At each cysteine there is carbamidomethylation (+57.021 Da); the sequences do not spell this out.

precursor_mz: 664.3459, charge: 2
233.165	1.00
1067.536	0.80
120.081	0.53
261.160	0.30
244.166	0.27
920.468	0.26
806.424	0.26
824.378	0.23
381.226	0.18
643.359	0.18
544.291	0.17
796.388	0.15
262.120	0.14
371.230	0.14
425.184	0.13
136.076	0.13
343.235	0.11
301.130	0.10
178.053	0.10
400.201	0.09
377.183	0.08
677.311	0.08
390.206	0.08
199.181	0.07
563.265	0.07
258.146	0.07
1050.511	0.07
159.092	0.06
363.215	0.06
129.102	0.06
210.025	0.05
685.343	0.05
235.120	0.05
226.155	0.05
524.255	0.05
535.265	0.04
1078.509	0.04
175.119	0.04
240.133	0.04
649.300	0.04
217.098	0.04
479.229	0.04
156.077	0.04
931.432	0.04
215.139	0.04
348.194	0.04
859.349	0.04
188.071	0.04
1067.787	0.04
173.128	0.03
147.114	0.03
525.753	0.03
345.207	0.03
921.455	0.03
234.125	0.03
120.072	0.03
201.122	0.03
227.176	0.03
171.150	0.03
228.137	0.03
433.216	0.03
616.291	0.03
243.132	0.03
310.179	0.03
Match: FIFNYVYHPK
Estimated confidence: 0.99
Mods: none
Elemental formula: C68H90N14O14
Calculated monoisotopic mass: 1326.6761 Da
Mass error: +0.9 ppm
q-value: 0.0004
From protein: Polycomb protein Suz12 (Suz12, Q80U70)
Residues: 476-485
Taxon: Mus musculus
Observed mass: 1326.677 Da
Residues whose order the peaks leave open: F1-I2
Fragment assignments: 233.165 is a2; 1067.536 is y8; 120.081 is immonium F; 261.160 is b2; 244.166 is y2; 920.468 is y7; 806.424 is y6; 381.226 is y3; 643.359 is y5; 544.291 is y4; 262.120 is internal-FN; 425.184 is internal-FNY; 136.076 is immonium Y; 301.130 is internal-YH; 400.201 is internal-VYH; 377.183 is internal-NYV; 563.265 is internal-YVYH; 1050.511 is y8-NH3; 363.215 is y3-H2O; 129.102 is y1-H2O; 685.343 is b5; 235.120 is internal-HP; 226.155 is y2-H2O; 524.255 is internal-FNYV; 147.114 is y1; 525.753 is y8-NH3(2+); 234.125 is internal-FN-CO

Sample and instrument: Biological source: Mus musculus. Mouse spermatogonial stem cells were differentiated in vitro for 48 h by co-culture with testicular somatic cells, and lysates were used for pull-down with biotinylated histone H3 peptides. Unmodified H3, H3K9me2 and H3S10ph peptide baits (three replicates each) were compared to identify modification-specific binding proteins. Digestion was done with trypsin. For these measurements the instrument was Orbitrap Fusion Lumos. The peak lists were processed by MaxQuant, which moves fragments of known charge to their 1+ m/z.